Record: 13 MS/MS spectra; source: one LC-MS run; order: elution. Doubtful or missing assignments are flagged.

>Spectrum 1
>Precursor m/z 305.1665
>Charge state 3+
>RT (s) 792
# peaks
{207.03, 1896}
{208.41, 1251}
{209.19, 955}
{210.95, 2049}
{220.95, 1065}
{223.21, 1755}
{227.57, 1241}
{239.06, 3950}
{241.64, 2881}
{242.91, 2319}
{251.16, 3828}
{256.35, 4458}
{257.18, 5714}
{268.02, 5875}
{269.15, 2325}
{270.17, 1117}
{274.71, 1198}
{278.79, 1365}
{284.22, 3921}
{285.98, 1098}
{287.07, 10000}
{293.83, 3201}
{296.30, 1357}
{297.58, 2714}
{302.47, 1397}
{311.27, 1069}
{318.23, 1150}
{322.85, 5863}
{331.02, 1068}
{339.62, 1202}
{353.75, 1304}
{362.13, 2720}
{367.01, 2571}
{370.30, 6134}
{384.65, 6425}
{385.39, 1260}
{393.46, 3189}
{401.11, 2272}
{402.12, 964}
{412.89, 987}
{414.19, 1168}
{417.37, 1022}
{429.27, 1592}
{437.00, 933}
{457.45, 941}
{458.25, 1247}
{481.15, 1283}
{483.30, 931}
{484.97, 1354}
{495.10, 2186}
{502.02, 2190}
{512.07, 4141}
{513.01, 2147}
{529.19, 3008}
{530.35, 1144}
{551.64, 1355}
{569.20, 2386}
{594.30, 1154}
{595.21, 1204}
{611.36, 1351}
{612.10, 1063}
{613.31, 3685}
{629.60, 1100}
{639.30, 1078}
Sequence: unassigned

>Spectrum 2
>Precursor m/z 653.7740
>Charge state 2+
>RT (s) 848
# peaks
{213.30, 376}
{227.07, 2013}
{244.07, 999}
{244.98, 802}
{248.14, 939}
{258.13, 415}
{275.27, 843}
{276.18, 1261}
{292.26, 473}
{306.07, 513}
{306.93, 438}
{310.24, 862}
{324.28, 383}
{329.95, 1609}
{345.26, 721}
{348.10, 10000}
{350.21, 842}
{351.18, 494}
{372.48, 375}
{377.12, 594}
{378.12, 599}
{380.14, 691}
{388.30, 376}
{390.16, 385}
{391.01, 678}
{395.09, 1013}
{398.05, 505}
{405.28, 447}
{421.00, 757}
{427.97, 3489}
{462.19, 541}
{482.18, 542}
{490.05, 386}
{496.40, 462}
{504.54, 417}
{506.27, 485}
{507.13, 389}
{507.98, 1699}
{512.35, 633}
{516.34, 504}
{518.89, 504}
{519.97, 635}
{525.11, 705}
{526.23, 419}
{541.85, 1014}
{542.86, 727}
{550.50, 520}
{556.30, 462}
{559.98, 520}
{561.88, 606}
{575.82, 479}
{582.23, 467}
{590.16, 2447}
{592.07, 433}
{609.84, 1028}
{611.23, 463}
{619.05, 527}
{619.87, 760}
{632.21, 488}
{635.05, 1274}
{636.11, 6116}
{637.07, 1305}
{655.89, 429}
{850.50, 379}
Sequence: no reliable match

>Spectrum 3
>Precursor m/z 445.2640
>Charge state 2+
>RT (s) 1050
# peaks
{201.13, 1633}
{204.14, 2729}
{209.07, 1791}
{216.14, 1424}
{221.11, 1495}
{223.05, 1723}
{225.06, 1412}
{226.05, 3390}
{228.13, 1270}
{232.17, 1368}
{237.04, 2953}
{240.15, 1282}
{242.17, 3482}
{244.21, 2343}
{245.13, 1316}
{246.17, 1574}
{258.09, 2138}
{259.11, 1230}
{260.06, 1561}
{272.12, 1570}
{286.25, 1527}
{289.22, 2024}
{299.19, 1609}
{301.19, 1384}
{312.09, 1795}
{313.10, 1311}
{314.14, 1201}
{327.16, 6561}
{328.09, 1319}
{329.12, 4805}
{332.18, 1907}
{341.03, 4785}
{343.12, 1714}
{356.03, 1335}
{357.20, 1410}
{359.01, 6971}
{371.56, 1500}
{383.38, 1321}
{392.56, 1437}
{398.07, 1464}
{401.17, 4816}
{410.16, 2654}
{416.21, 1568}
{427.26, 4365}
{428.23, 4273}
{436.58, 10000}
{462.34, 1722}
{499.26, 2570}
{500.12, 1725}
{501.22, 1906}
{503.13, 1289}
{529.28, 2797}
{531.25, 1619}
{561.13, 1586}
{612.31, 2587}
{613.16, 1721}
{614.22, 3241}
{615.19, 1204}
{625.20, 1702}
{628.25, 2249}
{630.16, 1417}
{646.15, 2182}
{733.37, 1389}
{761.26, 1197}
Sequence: RTTGIVSR
Assignment confidence: tentative, 60%
Peaks accounted for:
531.25: y5
733.37: y7 +TT
258.09: b2 +RT
359.01: b3 +T
416.21: b4 +G
529.28: b5 +I
628.25: b6 +V
240.15: b2-H2O
341.03: b3-H2O
398.07: b4-H2O
436.58: p-H2O(2+)

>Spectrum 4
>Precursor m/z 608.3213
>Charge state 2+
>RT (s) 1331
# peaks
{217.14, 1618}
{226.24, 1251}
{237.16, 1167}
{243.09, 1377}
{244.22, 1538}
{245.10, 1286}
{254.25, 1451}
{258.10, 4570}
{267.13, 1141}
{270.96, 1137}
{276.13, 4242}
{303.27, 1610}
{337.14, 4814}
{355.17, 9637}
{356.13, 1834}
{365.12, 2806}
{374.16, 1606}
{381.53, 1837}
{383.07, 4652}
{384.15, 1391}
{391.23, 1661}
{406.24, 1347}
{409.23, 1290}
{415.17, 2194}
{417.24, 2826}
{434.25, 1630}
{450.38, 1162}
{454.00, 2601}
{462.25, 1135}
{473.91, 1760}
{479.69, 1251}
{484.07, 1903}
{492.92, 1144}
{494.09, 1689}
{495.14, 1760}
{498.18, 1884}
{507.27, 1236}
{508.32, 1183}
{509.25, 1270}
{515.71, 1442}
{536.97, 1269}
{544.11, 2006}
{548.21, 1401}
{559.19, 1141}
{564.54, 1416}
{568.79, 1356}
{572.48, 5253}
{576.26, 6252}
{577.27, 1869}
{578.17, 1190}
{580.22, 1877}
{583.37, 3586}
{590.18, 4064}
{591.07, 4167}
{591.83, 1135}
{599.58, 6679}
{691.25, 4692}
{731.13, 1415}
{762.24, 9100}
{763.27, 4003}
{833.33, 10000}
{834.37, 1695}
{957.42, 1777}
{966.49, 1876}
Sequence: [Gln->pyro-Glu]-QGTIAADSSVKR
Assignment confidence: leaning, 80%
Peaks accounted for:
576.26: y5
691.25: y6 +D
762.24: y7 +A
833.33: y8 +A
417.24: y8(2+)
473.91: y9(2+) +I
383.07: b4
454.00: b5 +A
559.19: y5-NH3
365.12: b4-H2O
599.58: p-H2O(2+)
577.27: y5 isotope
763.27: y7 isotope
834.37: y8 isotope

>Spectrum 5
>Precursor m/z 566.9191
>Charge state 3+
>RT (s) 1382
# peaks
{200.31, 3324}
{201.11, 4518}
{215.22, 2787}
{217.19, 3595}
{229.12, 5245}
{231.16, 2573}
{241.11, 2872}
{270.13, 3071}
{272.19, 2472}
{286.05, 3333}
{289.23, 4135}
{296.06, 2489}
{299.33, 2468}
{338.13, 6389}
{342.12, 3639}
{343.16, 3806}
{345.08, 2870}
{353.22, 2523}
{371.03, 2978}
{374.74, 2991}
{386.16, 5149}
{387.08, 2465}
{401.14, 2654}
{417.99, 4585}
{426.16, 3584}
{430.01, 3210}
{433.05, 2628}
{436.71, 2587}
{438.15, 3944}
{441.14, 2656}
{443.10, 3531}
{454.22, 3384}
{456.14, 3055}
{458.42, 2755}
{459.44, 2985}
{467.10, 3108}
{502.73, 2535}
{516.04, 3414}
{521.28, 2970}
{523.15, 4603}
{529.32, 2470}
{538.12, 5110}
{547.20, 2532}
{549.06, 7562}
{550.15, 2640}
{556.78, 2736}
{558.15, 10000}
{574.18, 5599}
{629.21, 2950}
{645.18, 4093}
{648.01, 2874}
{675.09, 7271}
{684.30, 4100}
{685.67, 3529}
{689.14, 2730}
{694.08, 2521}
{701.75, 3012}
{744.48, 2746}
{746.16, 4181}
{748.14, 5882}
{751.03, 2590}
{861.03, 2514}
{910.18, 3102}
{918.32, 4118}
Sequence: unassigned

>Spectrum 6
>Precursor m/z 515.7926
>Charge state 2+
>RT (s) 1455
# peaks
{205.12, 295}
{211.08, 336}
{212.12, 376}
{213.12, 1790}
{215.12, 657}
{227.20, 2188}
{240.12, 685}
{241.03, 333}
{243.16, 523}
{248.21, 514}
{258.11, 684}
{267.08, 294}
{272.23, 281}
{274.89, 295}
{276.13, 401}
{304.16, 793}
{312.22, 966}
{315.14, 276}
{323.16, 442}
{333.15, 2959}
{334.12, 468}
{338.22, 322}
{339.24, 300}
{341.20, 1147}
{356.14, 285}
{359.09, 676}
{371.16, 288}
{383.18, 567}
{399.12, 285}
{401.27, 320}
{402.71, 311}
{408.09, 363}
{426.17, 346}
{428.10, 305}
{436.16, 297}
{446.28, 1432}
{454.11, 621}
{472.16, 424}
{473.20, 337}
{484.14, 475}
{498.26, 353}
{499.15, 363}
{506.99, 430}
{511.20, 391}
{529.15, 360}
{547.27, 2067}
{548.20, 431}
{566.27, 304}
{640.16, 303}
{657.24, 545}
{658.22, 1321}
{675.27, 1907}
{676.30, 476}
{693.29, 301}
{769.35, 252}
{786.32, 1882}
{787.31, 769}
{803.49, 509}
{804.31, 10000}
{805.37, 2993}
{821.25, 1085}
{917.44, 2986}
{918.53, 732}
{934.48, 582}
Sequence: IIEQTIGEK
Assignment confidence: confident, 98%
Molecular formula: C45H79N11O16; Calculated monoisotopic mass: 1029.5706 Da; Precursor mass error: +0.0 ppm; Intensity explained: 61%
Peaks accounted for:
276.13: y2 +EK
333.15: y3 +G
446.28: y4 +I
547.27: y5 +T
675.27: y6 +Q
804.31: y7 +E
917.44: y8 +I
227.20: b2 +II
356.14: b3 +E
484.14: b4 +Q
258.11: y2-H2O
315.14: y3-H2O
657.24: y6-H2O
658.22: y6-NH3
786.32: y7-H2O
548.20: y5 isotope
676.30: y6 isotope
805.37: y7 isotope
918.53: y8 isotope

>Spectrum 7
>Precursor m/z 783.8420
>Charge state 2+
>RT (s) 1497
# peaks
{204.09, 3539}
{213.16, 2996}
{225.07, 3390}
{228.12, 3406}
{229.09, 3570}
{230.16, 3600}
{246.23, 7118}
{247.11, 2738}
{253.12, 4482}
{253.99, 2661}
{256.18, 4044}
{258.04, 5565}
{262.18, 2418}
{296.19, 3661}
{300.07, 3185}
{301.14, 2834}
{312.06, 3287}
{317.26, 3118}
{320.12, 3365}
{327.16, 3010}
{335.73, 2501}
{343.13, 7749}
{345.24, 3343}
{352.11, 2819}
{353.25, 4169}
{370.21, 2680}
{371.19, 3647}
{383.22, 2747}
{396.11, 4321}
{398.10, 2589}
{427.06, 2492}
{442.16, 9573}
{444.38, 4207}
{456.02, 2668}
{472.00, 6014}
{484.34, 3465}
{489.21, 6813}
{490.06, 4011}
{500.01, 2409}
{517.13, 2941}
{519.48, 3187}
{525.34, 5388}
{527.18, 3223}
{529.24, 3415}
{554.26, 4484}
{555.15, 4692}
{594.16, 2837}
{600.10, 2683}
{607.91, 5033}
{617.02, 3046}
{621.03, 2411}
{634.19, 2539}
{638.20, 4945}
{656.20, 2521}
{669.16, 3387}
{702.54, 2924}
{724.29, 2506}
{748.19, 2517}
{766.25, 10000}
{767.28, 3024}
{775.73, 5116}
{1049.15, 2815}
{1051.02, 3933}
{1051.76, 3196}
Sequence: YTDHWDDDTTAVK
Assignment confidence: leaning, 80%
Peaks accounted for:
246.23: y2 +VK
317.26: y3 +A
519.48: y5 +TT
634.19: y6 +D
594.16: y10(2+)
702.54: y12(2+) +TD
517.13: b4
228.12: y2-H2O
352.11: a3

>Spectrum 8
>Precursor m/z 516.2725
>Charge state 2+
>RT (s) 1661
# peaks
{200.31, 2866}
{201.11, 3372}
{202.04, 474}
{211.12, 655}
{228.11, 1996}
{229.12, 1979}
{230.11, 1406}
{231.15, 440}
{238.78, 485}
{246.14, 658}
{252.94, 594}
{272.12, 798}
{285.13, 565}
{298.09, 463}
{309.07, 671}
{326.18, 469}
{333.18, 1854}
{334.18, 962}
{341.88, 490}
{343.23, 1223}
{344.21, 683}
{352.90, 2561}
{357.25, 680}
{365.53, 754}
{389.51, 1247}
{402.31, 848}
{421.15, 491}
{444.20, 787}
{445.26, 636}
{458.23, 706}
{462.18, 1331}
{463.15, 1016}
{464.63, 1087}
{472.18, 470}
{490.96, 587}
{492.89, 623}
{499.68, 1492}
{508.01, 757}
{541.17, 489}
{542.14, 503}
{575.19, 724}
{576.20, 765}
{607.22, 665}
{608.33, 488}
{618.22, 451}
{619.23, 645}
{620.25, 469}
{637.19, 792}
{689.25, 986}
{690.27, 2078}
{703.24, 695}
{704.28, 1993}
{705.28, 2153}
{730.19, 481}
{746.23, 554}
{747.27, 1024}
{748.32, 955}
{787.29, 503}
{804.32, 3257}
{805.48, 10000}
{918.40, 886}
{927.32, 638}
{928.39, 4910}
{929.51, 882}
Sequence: NLDNIESVK
Assignment confidence: fairly confident, 95%
Molecular formula: C43H74N12O17; Calculated monoisotopic mass: 1030.5295 Da; Precursor mass error: +0.9 ppm; Intensity explained: 19%
Peaks accounted for:
246.14: y2 +VK
333.18: y3 +S
462.18: y4 +E
575.19: y5 +I
689.25: y6 +N
804.32: y7 +D
228.11: b2 +NL
343.23: b3 +D
444.20: y4-H2O
787.29: y7-NH3
211.12: b2-NH3
326.18: b3-NH3

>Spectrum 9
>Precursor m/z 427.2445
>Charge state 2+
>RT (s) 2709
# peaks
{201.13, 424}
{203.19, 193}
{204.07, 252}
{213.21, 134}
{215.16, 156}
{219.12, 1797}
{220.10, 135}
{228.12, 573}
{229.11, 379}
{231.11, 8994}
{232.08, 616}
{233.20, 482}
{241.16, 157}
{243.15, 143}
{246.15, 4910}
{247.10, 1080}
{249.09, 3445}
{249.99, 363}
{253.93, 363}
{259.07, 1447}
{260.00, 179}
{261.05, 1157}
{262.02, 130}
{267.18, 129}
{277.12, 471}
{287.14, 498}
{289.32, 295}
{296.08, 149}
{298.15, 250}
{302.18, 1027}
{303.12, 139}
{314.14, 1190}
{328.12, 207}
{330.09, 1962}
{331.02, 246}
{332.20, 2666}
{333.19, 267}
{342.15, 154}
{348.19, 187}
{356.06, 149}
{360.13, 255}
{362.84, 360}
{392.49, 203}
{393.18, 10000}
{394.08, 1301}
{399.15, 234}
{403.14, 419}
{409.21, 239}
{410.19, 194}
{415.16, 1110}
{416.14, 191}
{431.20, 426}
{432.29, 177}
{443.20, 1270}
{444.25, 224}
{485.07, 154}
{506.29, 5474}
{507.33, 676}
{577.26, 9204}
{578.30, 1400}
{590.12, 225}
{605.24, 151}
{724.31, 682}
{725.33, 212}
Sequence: EFALFVK
Assignment confidence: fairly confident, 90%
Molecular formula: C43H64N8O10; Calculated monoisotopic mass: 852.4745 Da; Precursor mass error: -0.1 ppm; Intensity explained: 60%
Peaks accounted for:
246.15: y2 +VK
393.18: y3 +F
506.29: y4 +L
577.26: y5 +A
724.31: y6 +F
277.12: b2 +EF
228.12: y2-H2O
259.07: b2-H2O
330.09: b3-H2O
443.20: b4-H2O
249.09: a2
394.08: y3 isotope
444.25: b4-H2O isotope
507.33: y4 isotope
578.30: y5 isotope
725.33: y6 isotope

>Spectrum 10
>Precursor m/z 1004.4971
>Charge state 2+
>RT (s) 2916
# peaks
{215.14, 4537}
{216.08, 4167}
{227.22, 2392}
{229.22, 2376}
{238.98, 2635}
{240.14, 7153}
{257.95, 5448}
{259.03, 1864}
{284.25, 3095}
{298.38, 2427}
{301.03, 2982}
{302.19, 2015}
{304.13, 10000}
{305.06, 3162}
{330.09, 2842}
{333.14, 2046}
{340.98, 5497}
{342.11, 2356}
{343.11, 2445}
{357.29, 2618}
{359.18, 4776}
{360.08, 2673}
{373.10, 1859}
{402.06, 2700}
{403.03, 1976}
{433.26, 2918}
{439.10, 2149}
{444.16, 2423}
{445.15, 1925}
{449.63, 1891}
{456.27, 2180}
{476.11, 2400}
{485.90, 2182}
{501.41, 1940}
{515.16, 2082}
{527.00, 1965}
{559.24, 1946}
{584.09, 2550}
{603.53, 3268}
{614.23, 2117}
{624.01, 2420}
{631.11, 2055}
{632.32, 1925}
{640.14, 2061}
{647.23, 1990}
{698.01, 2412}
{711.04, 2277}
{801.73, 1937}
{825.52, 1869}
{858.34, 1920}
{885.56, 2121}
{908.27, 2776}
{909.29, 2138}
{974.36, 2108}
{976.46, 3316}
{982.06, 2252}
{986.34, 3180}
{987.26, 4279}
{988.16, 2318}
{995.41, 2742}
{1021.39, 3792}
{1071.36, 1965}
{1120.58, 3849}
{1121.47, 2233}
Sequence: no confident match

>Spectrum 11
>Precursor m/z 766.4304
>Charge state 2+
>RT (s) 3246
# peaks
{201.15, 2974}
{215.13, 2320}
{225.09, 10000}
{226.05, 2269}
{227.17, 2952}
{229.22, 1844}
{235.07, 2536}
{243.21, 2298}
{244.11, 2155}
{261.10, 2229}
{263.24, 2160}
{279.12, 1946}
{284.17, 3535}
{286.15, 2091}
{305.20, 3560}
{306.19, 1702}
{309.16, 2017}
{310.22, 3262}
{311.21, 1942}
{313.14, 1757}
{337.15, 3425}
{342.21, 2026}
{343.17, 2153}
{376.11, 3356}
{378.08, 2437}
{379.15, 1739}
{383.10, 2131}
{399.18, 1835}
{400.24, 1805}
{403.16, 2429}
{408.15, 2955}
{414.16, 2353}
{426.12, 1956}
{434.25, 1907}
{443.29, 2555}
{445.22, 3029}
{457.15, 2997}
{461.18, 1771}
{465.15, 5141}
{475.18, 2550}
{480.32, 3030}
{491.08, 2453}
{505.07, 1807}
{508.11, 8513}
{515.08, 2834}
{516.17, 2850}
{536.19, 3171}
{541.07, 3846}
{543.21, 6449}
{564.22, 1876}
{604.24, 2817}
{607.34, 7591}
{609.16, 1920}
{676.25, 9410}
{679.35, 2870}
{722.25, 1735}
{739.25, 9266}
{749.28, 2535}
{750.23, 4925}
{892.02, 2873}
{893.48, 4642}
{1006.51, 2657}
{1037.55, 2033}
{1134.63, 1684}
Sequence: ITLAQLSQMAGISAK
Assignment confidence: tentative, 50%
Peaks accounted for:
305.20: y3 +SAK
475.18: y5 +GI
215.13: b2 +IT
399.18: b4 +LA
201.15: y2-NH3
310.22: b3-H2O

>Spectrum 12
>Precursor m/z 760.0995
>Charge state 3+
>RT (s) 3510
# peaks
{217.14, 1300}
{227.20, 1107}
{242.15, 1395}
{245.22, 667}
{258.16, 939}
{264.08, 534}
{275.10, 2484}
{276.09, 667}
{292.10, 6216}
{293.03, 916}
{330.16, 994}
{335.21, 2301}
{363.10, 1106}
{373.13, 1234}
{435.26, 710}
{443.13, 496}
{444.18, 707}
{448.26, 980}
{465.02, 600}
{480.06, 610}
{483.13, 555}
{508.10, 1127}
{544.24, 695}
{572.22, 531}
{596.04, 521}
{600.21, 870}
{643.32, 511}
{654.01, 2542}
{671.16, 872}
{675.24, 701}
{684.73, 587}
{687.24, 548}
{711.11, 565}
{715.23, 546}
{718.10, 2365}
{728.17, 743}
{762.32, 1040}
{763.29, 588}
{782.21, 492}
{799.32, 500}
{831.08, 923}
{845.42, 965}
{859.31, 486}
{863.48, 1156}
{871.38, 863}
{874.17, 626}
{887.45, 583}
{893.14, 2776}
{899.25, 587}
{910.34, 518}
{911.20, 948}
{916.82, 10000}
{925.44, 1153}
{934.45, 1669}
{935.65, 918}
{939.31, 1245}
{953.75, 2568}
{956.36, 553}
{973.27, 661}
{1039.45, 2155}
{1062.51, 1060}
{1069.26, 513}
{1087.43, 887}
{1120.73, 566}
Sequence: not identified

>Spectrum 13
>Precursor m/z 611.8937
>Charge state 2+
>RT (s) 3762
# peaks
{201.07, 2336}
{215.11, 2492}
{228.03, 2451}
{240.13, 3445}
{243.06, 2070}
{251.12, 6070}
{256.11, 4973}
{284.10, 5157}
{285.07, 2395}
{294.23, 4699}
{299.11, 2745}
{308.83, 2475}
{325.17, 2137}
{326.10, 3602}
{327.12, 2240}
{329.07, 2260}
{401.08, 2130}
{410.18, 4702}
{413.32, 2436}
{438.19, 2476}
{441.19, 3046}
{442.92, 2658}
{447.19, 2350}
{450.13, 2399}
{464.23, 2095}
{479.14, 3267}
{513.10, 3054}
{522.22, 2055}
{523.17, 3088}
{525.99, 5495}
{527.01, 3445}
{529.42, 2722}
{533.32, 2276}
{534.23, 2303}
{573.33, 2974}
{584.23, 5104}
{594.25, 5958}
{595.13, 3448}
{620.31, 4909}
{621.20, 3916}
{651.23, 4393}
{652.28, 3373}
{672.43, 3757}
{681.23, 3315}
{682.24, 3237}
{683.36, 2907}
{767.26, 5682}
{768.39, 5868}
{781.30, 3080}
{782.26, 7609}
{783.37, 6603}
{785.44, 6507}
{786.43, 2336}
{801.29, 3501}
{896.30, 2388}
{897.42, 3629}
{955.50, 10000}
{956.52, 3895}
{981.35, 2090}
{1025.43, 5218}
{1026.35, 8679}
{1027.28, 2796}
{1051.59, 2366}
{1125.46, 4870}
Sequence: unassigned

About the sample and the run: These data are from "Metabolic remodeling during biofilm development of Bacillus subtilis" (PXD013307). Biological source: Bacillus subtilis subsp. subtilis NCIB 3610 = ATCC 6051 = DSM 10. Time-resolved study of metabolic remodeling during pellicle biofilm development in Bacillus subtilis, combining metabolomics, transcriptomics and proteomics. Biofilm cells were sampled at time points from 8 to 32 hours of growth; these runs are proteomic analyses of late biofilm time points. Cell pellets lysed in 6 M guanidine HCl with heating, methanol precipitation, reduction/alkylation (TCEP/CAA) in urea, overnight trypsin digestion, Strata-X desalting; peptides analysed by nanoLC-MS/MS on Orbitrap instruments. The digestion used trypsin. These are HCD spectra. Fragment m/z values are accurate only to about 0.5.